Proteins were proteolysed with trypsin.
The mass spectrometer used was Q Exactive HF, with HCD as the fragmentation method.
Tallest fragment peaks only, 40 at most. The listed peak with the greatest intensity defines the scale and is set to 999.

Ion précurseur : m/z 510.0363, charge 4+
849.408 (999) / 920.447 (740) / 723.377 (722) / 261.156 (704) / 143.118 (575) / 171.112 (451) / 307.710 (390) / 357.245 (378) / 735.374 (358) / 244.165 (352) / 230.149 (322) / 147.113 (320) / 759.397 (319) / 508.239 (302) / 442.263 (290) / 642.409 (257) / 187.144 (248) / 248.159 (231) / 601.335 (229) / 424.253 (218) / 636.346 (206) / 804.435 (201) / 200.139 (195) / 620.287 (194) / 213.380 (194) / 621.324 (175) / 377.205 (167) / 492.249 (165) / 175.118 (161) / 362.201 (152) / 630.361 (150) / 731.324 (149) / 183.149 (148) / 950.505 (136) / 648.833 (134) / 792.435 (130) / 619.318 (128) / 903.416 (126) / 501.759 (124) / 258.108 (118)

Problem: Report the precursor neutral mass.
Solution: In daltons, 2036.116, from (m/z − 1.00728) × 4.

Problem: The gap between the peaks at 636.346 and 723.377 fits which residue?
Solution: Here the gap is 87.031, a match for serine (S) with its residue mass of 87.032.

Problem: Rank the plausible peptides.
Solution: FKRPIVSTSANISGHPTPK
Estimated probability: 0.99

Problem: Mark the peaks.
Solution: y1 = 147.113, y2 = 244.165, y4-H2O = 424.253, y4 = 442.263, b11++ = 601.335, y6-NH3 = 619.318, y6 = 636.346, b5 = 642.409, y13++ = 648.833, y7 = 723.377, y9 = 950.505
Probable co-eluting peptide: VANNLMETK [z=2] - b2 = 171.112, y2 = 248.159, y3 = 377.205, y4 = 508.239, y5 = 621.324, y6 = 735.374, y7 = 849.408, y8 = 920.447